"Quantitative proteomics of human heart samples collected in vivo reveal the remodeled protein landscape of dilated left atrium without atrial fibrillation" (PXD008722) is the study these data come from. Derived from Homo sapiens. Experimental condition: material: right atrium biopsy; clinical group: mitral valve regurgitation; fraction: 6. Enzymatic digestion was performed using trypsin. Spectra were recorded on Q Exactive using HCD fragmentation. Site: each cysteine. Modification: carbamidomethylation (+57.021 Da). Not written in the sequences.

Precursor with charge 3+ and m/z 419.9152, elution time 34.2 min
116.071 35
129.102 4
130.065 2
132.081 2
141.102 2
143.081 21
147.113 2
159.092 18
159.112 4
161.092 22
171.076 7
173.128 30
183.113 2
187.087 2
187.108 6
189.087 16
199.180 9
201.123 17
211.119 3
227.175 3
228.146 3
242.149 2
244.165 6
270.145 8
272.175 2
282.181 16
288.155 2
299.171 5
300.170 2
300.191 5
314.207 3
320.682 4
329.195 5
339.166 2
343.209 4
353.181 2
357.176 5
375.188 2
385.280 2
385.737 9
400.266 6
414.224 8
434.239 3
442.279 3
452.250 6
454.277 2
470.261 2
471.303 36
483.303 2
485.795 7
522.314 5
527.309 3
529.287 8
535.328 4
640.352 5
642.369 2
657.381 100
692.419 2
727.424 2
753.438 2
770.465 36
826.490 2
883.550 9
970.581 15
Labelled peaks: 657.381 y5, 471.303 y4, 770.465 y6, 173.128 internal TV-CO, 161.092 a2, 159.092 W immonium, 201.123 internal TV, 189.087 b2, 282.181 internal VSL-H2O, 970.581 y8, 199.180 internal LI-CO, 385.737 y6++, 883.550 y7, 270.145 b3-H2O, 414.224 internal WAR, 485.795 y8++, 171.076 b2-H2O, 187.108 internal VS, 244.165 y2, 400.266 y3, 640.352 y5-NH3, 357.176 b4-H2O, 300.191 internal VSL, 329.195 y5++, 129.102 y1-H2O, 320.682 y5-NH3++, 159.112 internal VS-CO, 535.328 y9++, 314.207 internal SLI, 442.279 y7++, 228.146 internal AR, 527.309 internal IWAR, 227.175 internal LI, 288.155 b3, 470.261 b5-H2O, 272.175 internal IW-CO, 183.113 internal TV-H2O, 300.170 internal IW, 454.277 y4-NH3, 147.113 y1, 753.438 y6-NH3, 375.188 b4
Proposed peptide: STVSLIWARPK
Conf.: high
Formula: C58H96N16O15; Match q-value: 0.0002; Observed mass: 1256.724 Da; Order taken from the database: S1-T2